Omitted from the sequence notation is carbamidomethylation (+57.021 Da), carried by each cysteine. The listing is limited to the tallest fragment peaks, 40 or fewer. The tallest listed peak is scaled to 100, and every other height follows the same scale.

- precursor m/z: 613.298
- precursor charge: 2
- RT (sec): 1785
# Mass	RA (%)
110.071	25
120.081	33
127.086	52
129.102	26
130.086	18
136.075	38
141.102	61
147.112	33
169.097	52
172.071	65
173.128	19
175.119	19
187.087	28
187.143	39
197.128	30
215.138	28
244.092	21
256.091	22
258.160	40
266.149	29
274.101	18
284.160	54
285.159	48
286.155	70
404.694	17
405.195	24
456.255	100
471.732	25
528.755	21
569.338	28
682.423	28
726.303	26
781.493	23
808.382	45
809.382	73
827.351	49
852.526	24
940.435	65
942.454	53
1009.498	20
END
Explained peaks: 136.075 [Imm-Y] | 175.119 [y1] | 258.160 [a2] | 286.155 [b2] | 726.303 [y6] | 827.351 [y7] | 940.435 [y8]
Sequence: VWLTGYDESR
Match probability: 90%
Other possibilities: -
Modifications: none; Share of listed intensity explained: 21%; Bond coverage: 4 of 9; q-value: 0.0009; Residues the ladder does not order: V1-W2, G5-S9
Apparently also in the isolation window: GDAAEVLLPPSR, charge 2, m/z 612.83; its peaks: 244.092 [b3] | 456.255 [y4] | 569.338 [y5] | 682.423 [y6] | 781.493 [y7]

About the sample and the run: Sample from Arabidopsis thaliana. Conditions of this sample: material: anthers; time: flower stage 12-15; genotype: QQS overexpression (35S:QQS-Flag); extract: anti-FLAG immunoprecipitation. Cleaved with trypsin. Measured on LTQ (HCD).